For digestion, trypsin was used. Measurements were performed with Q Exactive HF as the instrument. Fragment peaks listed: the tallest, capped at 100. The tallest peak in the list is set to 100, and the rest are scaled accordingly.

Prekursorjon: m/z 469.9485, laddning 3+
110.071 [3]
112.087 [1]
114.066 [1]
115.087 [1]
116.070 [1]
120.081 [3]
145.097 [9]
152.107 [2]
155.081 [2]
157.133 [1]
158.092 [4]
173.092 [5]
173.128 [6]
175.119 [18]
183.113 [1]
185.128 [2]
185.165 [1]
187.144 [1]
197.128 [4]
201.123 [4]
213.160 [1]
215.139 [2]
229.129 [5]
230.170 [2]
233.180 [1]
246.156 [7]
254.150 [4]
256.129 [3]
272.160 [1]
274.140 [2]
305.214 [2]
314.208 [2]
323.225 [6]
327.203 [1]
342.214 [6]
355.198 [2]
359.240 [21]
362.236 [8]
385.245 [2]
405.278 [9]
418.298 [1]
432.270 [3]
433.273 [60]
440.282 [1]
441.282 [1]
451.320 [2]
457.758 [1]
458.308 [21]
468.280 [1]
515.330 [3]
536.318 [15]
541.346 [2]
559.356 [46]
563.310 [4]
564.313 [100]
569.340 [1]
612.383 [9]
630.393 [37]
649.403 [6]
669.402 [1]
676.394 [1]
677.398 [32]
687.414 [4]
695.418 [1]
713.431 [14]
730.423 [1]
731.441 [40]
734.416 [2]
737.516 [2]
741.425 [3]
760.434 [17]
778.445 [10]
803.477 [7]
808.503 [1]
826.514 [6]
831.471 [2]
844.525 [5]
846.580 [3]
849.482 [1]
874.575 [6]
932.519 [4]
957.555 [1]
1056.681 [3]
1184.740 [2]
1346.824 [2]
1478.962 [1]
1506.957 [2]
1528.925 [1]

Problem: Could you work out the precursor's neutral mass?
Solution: The expression (m/z − 1.00728) × 3 evaluates to 1406.824 Da.

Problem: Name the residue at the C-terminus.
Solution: R, arginine.

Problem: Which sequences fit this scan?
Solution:
#1 (tmtpro)-GAMLTATVLAR (0.99)

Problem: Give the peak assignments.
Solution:
112.09	Imm-R-NH3
145.10	int(TA-CO)
155.08	int(TA-H2O)
157.13	int(LA-CO)
158.09	y1-NH3+
173.09	int(TA)
173.13	int(TV-CO)
175.12	y1+
183.11	int(TV-H2O)
185.13	int(LA)
185.17	int(VL-CO)
187.14	int(LT-CO)
197.13	int(LT-H2O)
201.12	int(TV)
213.16	int(VL)
215.14	int(LT)
229.13	y2-NH3+
246.16	y2+
254.15	int(ATV-H2O)
256.13	int(TAT-H2O)
272.16	int(ATV)
274.14	int(TAT)
305.21	cleaved tag
314.21	int(TVL)
342.21	y3-NH3+
359.24	y3+
362.24	b1+
385.25	int(ATVL)
405.28	a2+
433.27	b2+
441.28	y4-NH3+
458.31	y4+
536.32	a3+
541.35	y5-H2O+
559.36	y5+
564.31	b3+
612.38	y6-H2O+
630.39	y6+
649.40	a4+
677.40	b4+
713.43	y7-H2O+
731.44	y7+
760.43	b5-H2O+
778.45	b5+
826.51	y8-H2O+
831.47	b6-H2O+
844.53	y8+
849.48	b6+
932.52	b7-H2O+
957.56	y9-H2O+

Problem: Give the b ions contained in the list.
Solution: b1, b2, b3, b4, b5 and b6.

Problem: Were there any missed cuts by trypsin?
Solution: No, none.

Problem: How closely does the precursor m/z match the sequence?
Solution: Calculated m/z: 469.9486; error: -0.2 ppm.